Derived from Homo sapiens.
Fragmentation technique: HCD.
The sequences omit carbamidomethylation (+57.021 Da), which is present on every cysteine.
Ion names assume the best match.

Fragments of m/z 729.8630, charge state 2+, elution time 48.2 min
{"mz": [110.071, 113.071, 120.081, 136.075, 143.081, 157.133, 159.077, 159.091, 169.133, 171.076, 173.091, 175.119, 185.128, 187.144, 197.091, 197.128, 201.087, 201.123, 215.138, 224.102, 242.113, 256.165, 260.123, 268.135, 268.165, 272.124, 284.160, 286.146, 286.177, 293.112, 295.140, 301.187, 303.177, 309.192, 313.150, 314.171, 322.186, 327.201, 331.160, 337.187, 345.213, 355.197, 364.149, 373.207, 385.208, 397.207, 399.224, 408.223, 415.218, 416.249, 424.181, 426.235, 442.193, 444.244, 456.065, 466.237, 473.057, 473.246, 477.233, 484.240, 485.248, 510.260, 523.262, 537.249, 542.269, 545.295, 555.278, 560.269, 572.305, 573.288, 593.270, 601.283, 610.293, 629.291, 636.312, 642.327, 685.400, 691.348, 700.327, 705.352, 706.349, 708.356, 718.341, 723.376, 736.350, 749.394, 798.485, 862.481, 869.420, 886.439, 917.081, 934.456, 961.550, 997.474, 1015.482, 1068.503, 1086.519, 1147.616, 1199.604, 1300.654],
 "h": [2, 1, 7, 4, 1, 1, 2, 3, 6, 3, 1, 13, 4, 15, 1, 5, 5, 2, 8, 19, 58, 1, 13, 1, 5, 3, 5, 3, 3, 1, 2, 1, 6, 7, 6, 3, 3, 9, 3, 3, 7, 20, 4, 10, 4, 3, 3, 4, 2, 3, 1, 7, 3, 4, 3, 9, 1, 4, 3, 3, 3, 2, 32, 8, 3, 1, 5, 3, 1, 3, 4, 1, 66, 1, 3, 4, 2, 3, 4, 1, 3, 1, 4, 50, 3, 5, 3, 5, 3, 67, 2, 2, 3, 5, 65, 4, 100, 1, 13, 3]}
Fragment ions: 175.119 -> y_1 +R; 303.177 -> y_2 +Q; 466.237 -> y_3 +Y; 523.262 -> y_4 +G; 610.293 -> y_5 +S; 723.376 -> y_6 +I; 886.439 -> y_7 +Y; 1015.482 -> y_8 +E; 1086.519 -> y_9 +A; 1199.604 -> y_10 +I; 1300.654 -> y_11 +T; 159.077 -> b_2 +AS; 260.123 -> b_3 +T; 373.207 -> b_4 +I; 444.244 -> b_5 +A; 573.288 -> b_6 +E; 736.350 -> b_7 +Y; 593.270 -> y_5-NH3; 706.349 -> y_6-NH3; 869.420 -> y_7-NH3; 997.474 -> y_8-H2O; 1068.503 -> y_9-H2O; 242.113 -> b_3-H2O; 355.197 -> b_4-H2O; 426.235 -> b_5-H2O; 555.278 -> b_6-H2O; 718.341 -> b_7-H2O; 345.213 -> a_4; 416.249 -> a_5; 545.295 -> a_6; 708.356 -> a_7; 157.133 -> int IA-CO; 173.091 -> int AE-CO; 185.128 -> int IA; 187.144 -> int TI-CO; 197.128 -> int TI-H2O; 201.087 -> int AE; 201.123 -> int IS; 215.138 -> int TI; 268.165 -> int TIA-H2O; 286.177 -> int TIA; 293.112 -> int EY; 314.171 -> int IAE; 364.149 -> int AEY; 415.218 -> int TIAE; 477.233 -> int IAEY; 136.075 -> Imm-Y
Top candidate: ASTIAEYISGYQR
Certainty: 0.99
Monoisotopic mass: 1457.7151 Da
Cleavages seen: 11 of 12
Measured neutral mass: 1457.711 Da
Order not shown by the fragments: A1-S2